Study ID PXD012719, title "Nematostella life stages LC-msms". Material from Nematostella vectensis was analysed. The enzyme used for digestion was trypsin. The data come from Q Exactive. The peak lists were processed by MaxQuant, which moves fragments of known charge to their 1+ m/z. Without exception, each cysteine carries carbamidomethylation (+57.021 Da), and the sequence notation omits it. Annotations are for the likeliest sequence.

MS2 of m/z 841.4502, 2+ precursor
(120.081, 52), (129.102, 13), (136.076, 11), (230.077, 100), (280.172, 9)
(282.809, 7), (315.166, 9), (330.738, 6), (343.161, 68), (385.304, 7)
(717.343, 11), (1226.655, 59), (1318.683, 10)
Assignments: y11 1226.655; b2 +DN 230.077; b3 +I 343.161; y1-18 129.102; a3 315.166; immonium F 120.081
Peptide: DNIIPFLNFFAVGSK (confidence 0.60)